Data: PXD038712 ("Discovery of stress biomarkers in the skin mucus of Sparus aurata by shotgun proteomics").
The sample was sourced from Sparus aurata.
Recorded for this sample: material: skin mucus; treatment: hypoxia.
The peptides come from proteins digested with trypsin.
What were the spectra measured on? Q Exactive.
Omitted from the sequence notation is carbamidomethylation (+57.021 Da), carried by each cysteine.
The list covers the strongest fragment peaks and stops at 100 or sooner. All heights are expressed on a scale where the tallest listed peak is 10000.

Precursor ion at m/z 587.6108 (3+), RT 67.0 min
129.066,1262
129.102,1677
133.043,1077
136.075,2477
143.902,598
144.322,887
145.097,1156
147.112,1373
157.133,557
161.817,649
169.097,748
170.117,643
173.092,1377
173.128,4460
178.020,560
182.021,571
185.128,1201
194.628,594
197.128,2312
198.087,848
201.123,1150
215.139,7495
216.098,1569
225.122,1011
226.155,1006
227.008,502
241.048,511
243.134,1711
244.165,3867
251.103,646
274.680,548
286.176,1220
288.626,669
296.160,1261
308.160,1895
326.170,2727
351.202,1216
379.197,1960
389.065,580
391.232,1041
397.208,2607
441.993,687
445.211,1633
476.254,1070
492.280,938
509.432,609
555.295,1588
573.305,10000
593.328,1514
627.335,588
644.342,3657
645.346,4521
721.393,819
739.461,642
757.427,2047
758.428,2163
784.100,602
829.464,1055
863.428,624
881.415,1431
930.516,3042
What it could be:
#1 SLSQVDYSCQTTFPK (99%)
PTMs: only the fixed ones
Elemental formula: C76H117N19O27S
Monoisotopic mass: 1759.8087 Da
Error: +1.1 ppm
Explained intensity: 23%
Backbone bonds with an ion: 8 of 14
Protein: VWFD domain-containing protein (A0A671UB16)
Position in protein: 604-618
Precursor neutral mass: 1759.811 Da
Order not fixed by the main ion series: S1-L2, S3-S8
What each peak is: [(129.102, "y1-H2O"), (133.043, "imm(C(cam))"), (136.075, "imm(Y)"), (147.112, "y1"), (173.128, "a2"), (201.123, "b2"), (226.155, "y2-H2O"), (244.165, "y2"), (391.232, "y3"), (492.280, "y4"), (593.328, "y5"), (721.393, "y6"), (881.415, "y7")]
Further peaks fit a co-eluting peptide: EITALAPPTMK [z=2] - b2 243.134, y3 379.197, y4 476.254, y5 573.305, y6 644.342, y7 757.427